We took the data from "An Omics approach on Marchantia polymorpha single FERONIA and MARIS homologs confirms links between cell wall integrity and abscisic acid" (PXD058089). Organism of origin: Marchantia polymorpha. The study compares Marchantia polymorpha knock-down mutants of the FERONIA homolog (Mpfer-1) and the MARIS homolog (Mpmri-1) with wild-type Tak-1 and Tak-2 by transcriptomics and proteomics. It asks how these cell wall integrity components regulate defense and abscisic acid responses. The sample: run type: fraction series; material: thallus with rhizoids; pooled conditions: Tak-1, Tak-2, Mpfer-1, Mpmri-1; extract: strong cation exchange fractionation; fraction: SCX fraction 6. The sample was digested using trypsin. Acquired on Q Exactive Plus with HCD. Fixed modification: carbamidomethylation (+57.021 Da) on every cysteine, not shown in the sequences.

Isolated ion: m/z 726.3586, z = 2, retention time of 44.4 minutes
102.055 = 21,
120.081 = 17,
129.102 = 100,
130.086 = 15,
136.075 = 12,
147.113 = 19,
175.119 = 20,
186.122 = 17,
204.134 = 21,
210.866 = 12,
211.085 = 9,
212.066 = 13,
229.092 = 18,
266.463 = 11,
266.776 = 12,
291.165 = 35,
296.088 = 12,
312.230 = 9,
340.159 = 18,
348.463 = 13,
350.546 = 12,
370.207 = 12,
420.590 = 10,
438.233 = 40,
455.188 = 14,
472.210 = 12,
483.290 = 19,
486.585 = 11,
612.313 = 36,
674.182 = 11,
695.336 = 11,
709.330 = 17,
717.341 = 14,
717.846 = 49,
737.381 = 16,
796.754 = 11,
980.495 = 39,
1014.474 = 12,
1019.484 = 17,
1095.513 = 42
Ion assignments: imm. E at 102.055; imm. F at 120.081; y1-H2O at 129.102; y1-NH3 at 130.086; y1 at 147.113; y2-H2O at 186.122; y2 at 204.134; b2-H2O at 211.085; b2-NH3 at 212.066; b2 at 229.092; y3 at 291.165; b3-NH3 at 340.159; y4 at 438.233; b4-NH3 at 455.188; b4 at 472.210; y12^2+ at 612.313; prec-H2O^2+ at 717.341; prec-NH3^2+ at 717.846; y7 at 737.381; y10 at 980.495; b10 at 1014.474; y11 at 1095.513
Rank 1: NNKDGSVEAVFSGK
ID confidence: 0.99
Modifications: none | Monoisotopic mass: 1450.7052 Da | Precursor mass error: -1.8 ppm | Share of listed intensity explained: 71% | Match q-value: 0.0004 | From protein: acylphosphatase (AXG93_424s1020, A0A176WBP9) | Location: 139-152 | Taxon: Marchantia polymorpha | Observed mass: 1450.703 Da